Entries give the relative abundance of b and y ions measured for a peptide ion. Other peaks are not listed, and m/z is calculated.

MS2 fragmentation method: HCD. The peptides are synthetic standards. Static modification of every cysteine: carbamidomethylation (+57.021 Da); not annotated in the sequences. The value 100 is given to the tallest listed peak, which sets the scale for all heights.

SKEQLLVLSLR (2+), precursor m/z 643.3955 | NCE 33
BEGIN PEAKS
m/z 175.119, y 17, ion y1
m/z 216.134, y 50, ion b2
m/z 288.203, y 5, ion y2
m/z 345.177, y 25, ion b3
m/z 375.235, y 21, ion y3
m/z 473.235, y 7, ion b4
m/z 488.319, y 35, ion y4
m/z 586.320, y 11, ion b5
m/z 587.388, y 49, ion y5
m/z 599.880, y 14, ion y10 2+
m/z 699.404, y 7, ion b6
m/z 700.472, y 78, ion y6
m/z 798.472, y 6, ion b7
m/z 813.556, y 56, ion y7
m/z 911.556, y 2, ion b8
m/z 941.614, y 61, ion y8
m/z 998.588, y 2, ion b9
m/z 1070.657, y 100, ion y9
END PEAKS

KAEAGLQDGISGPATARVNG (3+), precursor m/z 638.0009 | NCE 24
BEGIN PEAKS
m/z 190.082, y 5, ion y2
m/z 289.151, y 2, ion y3
m/z 329.182, y 3, ion b3
m/z 349.695, y 3, ion b7 2+
m/z 393.217, y 100, ion y8 2+
m/z 400.219, y 4, ion b4
m/z 407.209, y 5, ion b8 2+
m/z 421.728, y 36, ion y9 2+
m/z 435.719, y 23, ion b9 2+
m/z 445.252, y 7, ion y4
m/z 457.241, y 5, ion b5
m/z 465.244, y 30, ion y10 2+
m/z 492.261, y 16, ion b10 2+
m/z 516.289, y 22, ion y5
m/z 521.786, y 5, ion y11 2+
m/z 535.777, y 23, ion b11 2+
m/z 550.296, y 3, ion y12 2+
m/z 564.288, y 15, ion b12 2+
m/z 570.325, y 9, ion b6
m/z 612.815, y 4, ion b13 2+
m/z 617.337, y 29, ion y6
m/z 648.333, y 4, ion b14 2+
m/z 671.839, y 1, ion y14 2+
m/z 688.374, y 12, ion y7
m/z 698.383, y 8, ion b7
m/z 698.857, y 3, ion b15 2+
m/z 785.426, y 65, ion y8
m/z 812.426, y 5, ion b17 2+
m/z 813.410, y 6, ion b8
m/z 842.448, y 36, ion y9
m/z 861.960, y 9, ion b18 2+
m/z 870.432, y 48, ion b9
m/z 929.480, y 55, ion y10
m/z 983.516, y 34, ion b10
m/z 1042.564, y 1, ion y11
m/z 1070.548, y 18, ion b11
m/z 1099.585, y 2, ion y12
m/z 1127.569, y 21, ion b12
END PEAKS

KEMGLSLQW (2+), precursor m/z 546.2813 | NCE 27
BEGIN PEAKS
m/z 205.097, y 100, ion y1
m/z 258.145, y 5, ion b2
m/z 323.665, y 2, ion b6 2+
m/z 333.156, y 27, ion y2
m/z 380.207, y 4, ion b7 2+
m/z 389.185, y 11, ion b3
m/z 444.236, y 3, ion b8 2+
m/z 446.207, y 2, ion b4
m/z 446.240, y 2, ion y3
m/z 533.272, y 7, ion y4
m/z 559.291, y 47, ion b5
m/z 646.323, y 36, ion b6
m/z 703.377, y 1, ion y6
m/z 759.407, y 50, ion b7
m/z 834.418, y 2, ion y7
m/z 887.466, y 90, ion b8
m/z 963.460, y 1, ion y8
END PEAKS

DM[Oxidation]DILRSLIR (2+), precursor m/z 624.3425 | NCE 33
BEGIN PEAKS
m/z 175.119, y 85, ion y1
m/z 263.070, y 7, ion b2
m/z 288.203, y 4, ion y2
m/z 378.097, y 13, ion b3
m/z 379.256, y 4, ion y6 2+
m/z 401.287, y 5, ion y3
m/z 435.798, y 100, ion y7 2+
m/z 488.319, y 12, ion y4
m/z 491.181, y 3, ion b4
m/z 493.311, y 16, ion y8 2+
m/z 566.829, y 95, ion y9 2+
m/z 960.482, y 11, ion b8
m/z 1073.566, y 17, ion b9
END PEAKS

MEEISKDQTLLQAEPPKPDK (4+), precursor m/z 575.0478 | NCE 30
BEGIN PEAKS
m/z 147.113, y 23, ion y1
m/z 261.090, y 45, ion b2
m/z 341.200, y 39, ion y6 2+
m/z 359.193, y 19, ion y3
m/z 374.877, y 5, ion y10 3+
m/z 390.133, y 23, ion b3
m/z 441.240, y 7, ion y8 2+
m/z 505.269, y 11, ion y9 2+
m/z 527.282, y 5, ion y14 3+
m/z 584.340, y 22, ion y5
m/z 588.284, y 12, ion b10 2+
m/z 598.991, y 11, ion y16 3+
m/z 636.686, y 13, ion y17 3+
m/z 644.826, y 9, ion b11 2+
m/z 679.350, y 15, ion b18 3+
m/z 679.700, y 30, ion y18 3+
m/z 681.393, y 100, ion y6
m/z 708.856, y 11, ion b12 2+
m/z 722.714, y 21, ion y19 3+
m/z 810.436, y 15, ion y7
m/z 881.473, y 27, ion y8
m/z 1009.531, y 10, ion y9
m/z 1062.477, y 7, ion b9
END PEAKS

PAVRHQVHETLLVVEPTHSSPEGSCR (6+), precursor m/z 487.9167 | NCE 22
BEGIN PEAKS
m/z 168.078, y 2, ion y2 2+
m/z 169.097, y 6, ion b2
m/z 175.119, y 3, ion y1
m/z 211.594, y 8, ion y3 2+
m/z 240.105, y 15, ion y4 2+
m/z 335.150, y 13, ion y2
m/z 353.153, y 6, ion y6 2+
m/z 385.872, y 4, ion b10 3+
m/z 405.512, y 3, ion y11 3+
m/z 422.182, y 20, ion y3
m/z 423.567, y 9, ion b11 3+
m/z 461.261, y 32, ion b12 3+
m/z 463.259, y 3, ion b8 2+
m/z 479.203, y 94, ion y4
m/z 494.284, y 35, ion b13 3+
m/z 508.714, y 4, ion y9 2+
m/z 527.307, y 11, ion b14 3+
m/z 527.781, y 3, ion b9 2+
m/z 552.267, y 2, ion y15 3+
m/z 570.321, y 8, ion b15 3+
m/z 578.305, y 11, ion b10 2+
m/z 607.765, y 31, ion y11 2+
m/z 634.847, y 41, ion b11 2+
m/z 636.355, y 4, ion b17 3+
m/z 672.286, y 4, ion y12 2+
m/z 691.389, y 100, ion b12 2+
m/z 721.820, y 2, ion y13 2+
m/z 740.062, y 6, ion b20 3+
m/z 740.923, y 75, ion b13 2+
m/z 790.457, y 13, ion b14 2+
m/z 854.978, y 2, ion b15 2+
END PEAKS

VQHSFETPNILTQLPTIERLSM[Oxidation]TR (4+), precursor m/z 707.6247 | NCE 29
BEGIN PEAKS
m/z 175.119, y 1, ion y1
m/z 212.105, y 14, ion y3 2+
m/z 228.134, y 3, ion b2
m/z 365.193, y 4, ion b3
m/z 390.213, y 1, ion y6 2+
m/z 407.220, y 2, ion y10 3+
m/z 415.196, y 2, ion b7 2+
m/z 452.225, y 3, ion b4
m/z 463.722, y 4, ion b8 2+
m/z 487.601, y 1, ion y12 3+
m/z 520.743, y 18, ion b9 2+
m/z 558.978, y 1, ion y14 3+
m/z 561.800, y 1, ion y9 2+
m/z 577.285, y 20, ion b10 2+
m/z 599.294, y 2, ion b5
m/z 610.327, y 46, ion y10 2+
m/z 633.828, y 5, ion b11 2+
m/z 666.869, y 25, ion y11 2+
m/z 667.038, y 8, ion y17 3+
m/z 684.351, y 5, ion b12 2+
m/z 700.721, y 1, ion y18 3+
m/z 728.336, y 9, ion b6
m/z 730.898, y 34, ion y12 2+
m/z 748.381, y 1, ion b13 2+
m/z 773.422, y 1, ion b20 3+
m/z 779.419, y 1, ion y6
m/z 781.422, y 100, ion y13 2+
m/z 804.923, y 1, ion b14 2+
m/z 829.384, y 19, ion b7
m/z 837.964, y 54, ion y14 2+
m/z 867.455, y 1, ion y22 3+
m/z 894.506, y 9, ion y15 2+
m/z 926.437, y 2, ion b8
m/z 951.527, y 5, ion y16 2+
m/z 1000.054, y 3, ion y17 2+
m/z 1040.480, y 23, ion b9
m/z 1153.564, y 10, ion b10
m/z 1266.648, y 2, ion b11
END PEAKS